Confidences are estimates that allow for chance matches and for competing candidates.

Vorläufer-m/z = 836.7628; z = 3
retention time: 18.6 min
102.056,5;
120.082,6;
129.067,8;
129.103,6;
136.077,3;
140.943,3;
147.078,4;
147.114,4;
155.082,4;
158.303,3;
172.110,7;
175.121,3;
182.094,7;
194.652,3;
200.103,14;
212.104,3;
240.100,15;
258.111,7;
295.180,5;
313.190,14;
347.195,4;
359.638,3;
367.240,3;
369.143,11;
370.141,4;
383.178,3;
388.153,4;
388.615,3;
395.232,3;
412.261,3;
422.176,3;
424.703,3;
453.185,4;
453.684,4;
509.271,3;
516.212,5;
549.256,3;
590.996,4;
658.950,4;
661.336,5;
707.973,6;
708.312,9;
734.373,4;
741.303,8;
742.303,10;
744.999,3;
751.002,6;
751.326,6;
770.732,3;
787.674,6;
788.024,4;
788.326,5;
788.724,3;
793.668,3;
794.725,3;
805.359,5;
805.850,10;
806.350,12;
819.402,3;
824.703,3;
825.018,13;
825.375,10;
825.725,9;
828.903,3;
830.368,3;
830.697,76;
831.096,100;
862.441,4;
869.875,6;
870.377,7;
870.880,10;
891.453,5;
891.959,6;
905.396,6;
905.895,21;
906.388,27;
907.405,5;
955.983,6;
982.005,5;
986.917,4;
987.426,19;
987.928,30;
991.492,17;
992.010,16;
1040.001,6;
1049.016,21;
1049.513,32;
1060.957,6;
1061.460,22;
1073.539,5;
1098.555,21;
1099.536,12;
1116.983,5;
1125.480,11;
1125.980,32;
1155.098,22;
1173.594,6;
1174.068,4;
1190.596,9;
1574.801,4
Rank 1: QALVDAETYREKLEQGKSDAEK
How sure: 0.99
Calculated mass: 2507.2504 Da
Mass error: +6.5 ppm
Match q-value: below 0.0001
From protein: Amidohydrolase (DEACI_0623, A0A8S0WMQ7)
Protein's organism: Acididesulfobacillus acetoxydans
Observed mass: 2507.267 Da
Annotated peaks: 147.114 y(1); 347.195 y(3); 549.256 y(5); 734.373 y(7); 862.441 y(8); 891.453 y(15)++; 955.983 y(16)++; 1049.016 y(18)++; 1098.555 y(19)++; 1155.098 y(20)++; 1190.596 y(21)++; 200.103 b(2); 313.190 b(3); 412.261 b(4); 991.492 b(9); 129.103 y(1)-H2O; 1040.001 y(18)-H2O++; 182.094 b(2)-H2O; 295.180 b(3)-H2O; 395.232 b(4)-NH3; 509.271 b(5)-H2O; 172.110 a(2); 831.096 precursor-NH3+++; 102.056 immonium E; 136.077 immonium Y; 891.959 y(15)++ isotope; 1049.513 y(18)++ isotope

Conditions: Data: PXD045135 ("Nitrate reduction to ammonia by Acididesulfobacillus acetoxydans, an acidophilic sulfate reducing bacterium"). Taxon: Acididesulfobacillus acetoxydans. Sample conditions: strain: DSM 29876; material: cells; medium: anoxic basal medium with glycerol and yeast extract; time: mid-exponential phase; treatment: nitrate as electron acceptor (20 mM nitrate). Enzyme: trypsin. Instrument = Orbitrap Exploris 480; fragmentation = HCD.